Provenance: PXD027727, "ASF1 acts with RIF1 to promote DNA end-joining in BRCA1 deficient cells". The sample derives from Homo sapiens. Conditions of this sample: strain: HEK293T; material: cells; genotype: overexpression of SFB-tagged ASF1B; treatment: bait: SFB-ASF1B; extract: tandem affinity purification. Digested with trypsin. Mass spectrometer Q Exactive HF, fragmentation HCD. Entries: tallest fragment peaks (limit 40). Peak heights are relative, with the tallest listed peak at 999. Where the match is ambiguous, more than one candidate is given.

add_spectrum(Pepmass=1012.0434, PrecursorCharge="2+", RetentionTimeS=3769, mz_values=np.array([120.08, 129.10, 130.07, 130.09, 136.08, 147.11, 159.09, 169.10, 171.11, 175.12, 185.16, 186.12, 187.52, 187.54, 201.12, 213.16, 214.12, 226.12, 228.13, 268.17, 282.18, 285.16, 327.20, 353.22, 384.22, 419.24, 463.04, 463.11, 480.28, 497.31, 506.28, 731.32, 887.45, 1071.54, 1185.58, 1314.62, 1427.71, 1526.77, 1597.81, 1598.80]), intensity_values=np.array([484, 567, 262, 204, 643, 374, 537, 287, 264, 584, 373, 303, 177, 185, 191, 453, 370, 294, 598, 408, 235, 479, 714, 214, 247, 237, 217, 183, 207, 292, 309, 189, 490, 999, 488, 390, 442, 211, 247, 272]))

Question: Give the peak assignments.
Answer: 120.08 (imm. F); 171.11 (VA internal); 175.12 (y1); 185.16 (a2); 186.12 (NV-28 internal); 213.16 (b2); 214.12 (NV internal); 228.13 (LN internal); 285.16 (NVA internal); 327.20 (b3); 384.22 (NVAV internal); 419.24 (y3); 480.28 (b5-17); 497.31 (b5); 506.28 (y4); 887.45 (y7); 1071.54 (y9); 1185.58 (y10); 1314.62 (y11); 1427.71 (y12); 1526.77 (y13); 1597.81 (y14); 1598.80 (y14 13C)

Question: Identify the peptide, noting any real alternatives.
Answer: VLNVAVLENPSPFHSPFR (confidence 0.99)

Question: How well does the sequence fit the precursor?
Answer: m/z (calc) = 1012.0416; error = +1.8 ppm.